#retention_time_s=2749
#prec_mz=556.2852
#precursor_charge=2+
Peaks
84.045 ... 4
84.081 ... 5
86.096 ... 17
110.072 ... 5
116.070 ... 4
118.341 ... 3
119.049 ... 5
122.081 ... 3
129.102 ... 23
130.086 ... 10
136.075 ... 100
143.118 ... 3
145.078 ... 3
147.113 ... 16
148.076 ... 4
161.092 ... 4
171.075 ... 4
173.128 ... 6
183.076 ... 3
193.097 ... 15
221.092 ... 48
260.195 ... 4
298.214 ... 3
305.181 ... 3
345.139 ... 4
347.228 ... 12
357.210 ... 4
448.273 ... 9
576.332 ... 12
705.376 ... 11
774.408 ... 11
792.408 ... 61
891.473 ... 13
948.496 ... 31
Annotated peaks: 147.11 y1 +K, 260.20 y2 +L, 347.23 y3 +S, 448.27 y4 +T, 576.33 y5 +Q, 705.38 y6 +E, 792.41 y7 +S, 891.47 y8 +V, 948.50 y9 +G, 221.09 b2 +YG, 129.10 y1-H2O, 130.09 y1-NH3, 193.10 a2, 345.14 internal SEQ, 84.05 imm E-H2O, 84.08 imm K-NH3, 86.10 imm L/I, 136.08 imm Y
Sequence: YGVSEQTSLK (prob. 0.99)
PTMs: none | Chemical formula: C48H78N12O18 | Matched intensity: 85% | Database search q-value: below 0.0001 | From protein: Rho GTPase-activating protein 21 (ARHGAP21, Q5T5U3) | Protein's organism: Homo sapiens | Measured neutral mass: 1110.556 Da | Residues whose order the peaks leave open: none

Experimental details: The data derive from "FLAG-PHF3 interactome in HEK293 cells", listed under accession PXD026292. The sample was prepared from Homo sapiens. Sample conditions: strain: HEK293T; material: cells (anti-FLAG immunoprecipitate); treatment: empty vector control; time: 48 h after transfection; extract: glycine eluate, trypsin digest. Enzyme used for proteolysis: trypsin. Spectra from Q Exactive, fragmentation method HCD.